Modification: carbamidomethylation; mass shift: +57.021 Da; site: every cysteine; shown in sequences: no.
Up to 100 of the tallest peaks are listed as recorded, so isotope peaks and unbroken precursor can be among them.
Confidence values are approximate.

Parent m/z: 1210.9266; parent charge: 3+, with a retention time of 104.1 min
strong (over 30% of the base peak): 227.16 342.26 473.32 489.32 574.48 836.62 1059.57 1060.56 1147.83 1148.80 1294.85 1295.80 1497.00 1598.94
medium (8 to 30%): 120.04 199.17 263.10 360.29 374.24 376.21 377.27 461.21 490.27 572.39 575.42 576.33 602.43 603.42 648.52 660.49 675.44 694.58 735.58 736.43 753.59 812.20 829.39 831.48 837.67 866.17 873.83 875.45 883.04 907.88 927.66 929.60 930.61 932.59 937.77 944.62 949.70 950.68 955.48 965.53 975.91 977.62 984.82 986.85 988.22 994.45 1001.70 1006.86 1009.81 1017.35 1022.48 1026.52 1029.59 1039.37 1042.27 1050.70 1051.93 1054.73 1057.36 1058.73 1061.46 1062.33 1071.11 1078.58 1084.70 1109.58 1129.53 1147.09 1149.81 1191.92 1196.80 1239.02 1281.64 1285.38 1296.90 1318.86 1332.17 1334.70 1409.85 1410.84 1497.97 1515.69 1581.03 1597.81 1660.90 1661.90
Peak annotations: 360.29 (y4), 473.32 (y5), 572.39 (y6), 735.58 (y7), 836.62 (y8), 949.70 (y9), 1050.70 (y10), 1147.83 (y11), 574.48 (y11^2), 1294.85 (y12), 1409.85 (y13), 1497.00 (y14), 1597.81 (y15), 937.77 (y17^2), 227.16 (b2), 342.26 (b3), 489.32 (b4), 602.43 (b5), 1660.90 (b14), 932.59 (y9-NH3), 120.04 (immonium F), 837.67 (y8 isotope), 1148.80 (y11 isotope), 1410.84 (y13 isotope), 1497.97 (y14 isotope), 1661.90 (b14 isotope)
Likeliest peptide: LLDM(+15.99)IPSKECNLDDPEFTSDFPTITYVIGGVK - 0.99
Precursor error: +1.6 ppm | Explained intensity: 38% | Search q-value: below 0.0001 | Protein's organism: Toxoplasma gondii | Neutral mass: 3629.758 Da

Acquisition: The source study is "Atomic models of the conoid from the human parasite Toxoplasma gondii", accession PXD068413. The sample analysed here came from Toxoplasma gondii. Protease: trypsin. The instrument was Orbitrap Eclipse. Fragment tolerance: 0.5 m/z.